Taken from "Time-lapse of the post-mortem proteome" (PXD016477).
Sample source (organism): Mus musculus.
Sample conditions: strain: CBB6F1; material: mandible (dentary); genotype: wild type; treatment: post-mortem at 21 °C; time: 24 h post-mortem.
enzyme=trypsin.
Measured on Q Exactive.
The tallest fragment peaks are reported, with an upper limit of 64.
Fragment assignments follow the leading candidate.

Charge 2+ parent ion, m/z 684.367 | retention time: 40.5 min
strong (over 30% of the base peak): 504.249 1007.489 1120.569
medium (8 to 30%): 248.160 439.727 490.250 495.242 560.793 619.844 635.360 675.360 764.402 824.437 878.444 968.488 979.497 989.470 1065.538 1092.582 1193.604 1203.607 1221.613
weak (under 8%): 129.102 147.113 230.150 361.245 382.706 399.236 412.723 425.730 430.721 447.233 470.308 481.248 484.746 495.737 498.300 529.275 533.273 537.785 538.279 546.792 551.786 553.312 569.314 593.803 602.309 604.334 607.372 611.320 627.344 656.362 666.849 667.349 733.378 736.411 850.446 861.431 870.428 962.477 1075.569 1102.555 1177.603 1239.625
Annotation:
m/z 147.113: y1 +K
m/z 248.160: y2 +T
m/z 361.245: y3 +I
m/z 604.334: y5 +NE
m/z 733.378: y6 +E
m/z 870.428: y7 +H
m/z 619.844: y10^2 +LRV
m/z 399.236: b3 +ELR
m/z 498.300: b4 +V
m/z 635.360: b5 +H
m/z 764.402: b6 +E
m/z 382.706: b6^2
m/z 878.444: b7 +N
m/z 439.727: b7^2
m/z 1007.489: b8 +E
m/z 504.249: b8^2
m/z 1120.569: b9 +I
m/z 560.793: b9^2
m/z 1221.613: b10 +T
m/z 611.320: b10^2
m/z 129.102: y1-H2O
m/z 230.150: y2-H2O
m/z 861.431: b7-NH3
m/z 430.721: b7-H2O^2
m/z 989.470: b8-H2O
m/z 495.242: b8-H2O^2
m/z 495.737: b8-NH3^2
m/z 1102.555: b9-H2O
m/z 551.786: b9-H2O^2
m/z 1203.607: b10-H2O
m/z 602.309: b10-H2O^2
m/z 470.308: a4
m/z 736.411: a6
m/z 979.497: a8
m/z 1092.582: a9
m/z 675.360: p-H2O^2
Match: ELRVHENEITK
Probability: 99%
Modified residues: none
Calculated mass: 1366.7205 Da
Intensity explained: 78%
Cleavages seen: 9 of 10
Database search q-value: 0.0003
Source protein: Decorin (Dcn, P28654)
Position in protein: 149-159
Specificity: one end was not made by the enzyme
Order not fixed by the main ion series: L2-R3